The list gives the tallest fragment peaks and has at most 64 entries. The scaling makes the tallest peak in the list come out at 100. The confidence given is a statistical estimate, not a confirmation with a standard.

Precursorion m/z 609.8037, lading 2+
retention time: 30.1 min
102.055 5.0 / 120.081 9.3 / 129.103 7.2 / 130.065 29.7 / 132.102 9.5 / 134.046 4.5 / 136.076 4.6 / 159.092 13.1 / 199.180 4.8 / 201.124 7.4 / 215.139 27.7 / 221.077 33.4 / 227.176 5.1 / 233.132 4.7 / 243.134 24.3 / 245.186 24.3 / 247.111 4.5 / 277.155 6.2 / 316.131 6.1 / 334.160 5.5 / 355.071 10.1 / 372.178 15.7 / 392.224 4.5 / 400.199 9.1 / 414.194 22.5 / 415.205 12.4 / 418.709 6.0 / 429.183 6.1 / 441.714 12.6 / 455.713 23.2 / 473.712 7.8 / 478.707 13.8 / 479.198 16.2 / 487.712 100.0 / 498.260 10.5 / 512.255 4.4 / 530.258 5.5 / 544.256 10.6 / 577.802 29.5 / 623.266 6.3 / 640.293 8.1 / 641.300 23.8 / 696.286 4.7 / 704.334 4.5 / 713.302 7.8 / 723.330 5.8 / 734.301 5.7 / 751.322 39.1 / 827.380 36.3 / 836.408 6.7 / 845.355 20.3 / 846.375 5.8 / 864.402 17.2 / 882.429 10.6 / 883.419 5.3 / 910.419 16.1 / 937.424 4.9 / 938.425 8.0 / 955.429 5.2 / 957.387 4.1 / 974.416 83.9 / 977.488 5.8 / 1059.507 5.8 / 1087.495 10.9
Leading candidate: SGNRPEWM[Oxidation]IL
Posterior probability: 0.99
Formula: C53H83N15O16S
Matched intensity: 50%
Neutral mass: 1217.593 Da
Order taken from the database: S1-R4
Fragment assignments:
132.102  y1
245.186  y2
392.224  y3
415.205  b4
512.255  b5
641.300  b6
827.380  b7
414.194  b7++
974.416  b8
487.712  b8++
1087.495  b9
544.256  b9++
227.176  y2-H2O
910.419  b8-CH4SO
957.387  b8-NH3
478.707  b8-H2O++
479.198  b8-NH3++
1059.507  a9
577.802  precursor-CH4SO++
316.131  int(EW)
102.055  imm(E)
159.092  imm(W)

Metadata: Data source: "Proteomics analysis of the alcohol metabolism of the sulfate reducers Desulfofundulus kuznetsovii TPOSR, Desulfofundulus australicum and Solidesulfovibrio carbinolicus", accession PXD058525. Sample conditions: organism: Desulfofundulus kuznetsovii; strain: TPOSR; material: cells; genotype: wild type; treatment: electron donor: lactate (control); dose: 20 mM; time: mid-exponential phase; setting: 55 °C. Digested with trypsin. Note that the data were acquired on Orbitrap Exploris 480 with HCD fragmentation.